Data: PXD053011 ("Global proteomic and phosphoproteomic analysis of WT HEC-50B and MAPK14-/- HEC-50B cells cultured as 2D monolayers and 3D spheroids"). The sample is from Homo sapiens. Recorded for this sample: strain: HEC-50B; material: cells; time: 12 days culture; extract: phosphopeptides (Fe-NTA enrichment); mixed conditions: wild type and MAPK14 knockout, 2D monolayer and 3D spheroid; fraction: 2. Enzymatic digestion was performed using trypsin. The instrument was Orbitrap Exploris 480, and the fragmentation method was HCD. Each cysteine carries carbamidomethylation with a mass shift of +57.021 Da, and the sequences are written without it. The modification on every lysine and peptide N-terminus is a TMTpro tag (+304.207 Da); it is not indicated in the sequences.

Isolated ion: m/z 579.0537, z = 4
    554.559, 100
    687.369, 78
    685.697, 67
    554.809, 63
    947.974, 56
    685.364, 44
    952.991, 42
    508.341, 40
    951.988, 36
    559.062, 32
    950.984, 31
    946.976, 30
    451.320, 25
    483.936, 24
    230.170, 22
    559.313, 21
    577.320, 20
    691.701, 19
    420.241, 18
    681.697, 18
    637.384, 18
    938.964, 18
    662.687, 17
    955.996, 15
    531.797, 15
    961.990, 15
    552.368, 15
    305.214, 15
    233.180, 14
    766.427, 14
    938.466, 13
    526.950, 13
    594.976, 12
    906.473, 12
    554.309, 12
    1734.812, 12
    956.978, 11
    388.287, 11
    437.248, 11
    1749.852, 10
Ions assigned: 451.320 (y(1)), 508.341 (y(2)), 637.384 (y(3)), 766.427 (y(4)), 420.241 (b(1)), 577.320 (b(5)^2), 437.248 (b(6)^3), 531.797 (y(7)-H3PO4^2), 938.964 (y(11)-NH3^2), 554.559 (p-H3PO4^4), 305.214 (intact tag), 554.809 (p-H3PO4^4 isotope)
Putative IDs:
  DKEGDRAS[Phospho]EEGK, probability 0.99
PTMs: phosphorylation on S8 | Elemental formula: C75[13C]21H161N20[15N]6O36P | Mass error: +1.1 ppm | Bonds covered: 7 of 11 | Source protein: E3 ubiquitin-protein ligase HUWE1 (HUWE1, Q7Z6Z7) | Position in protein: 2045-2056 | Species: Homo sapiens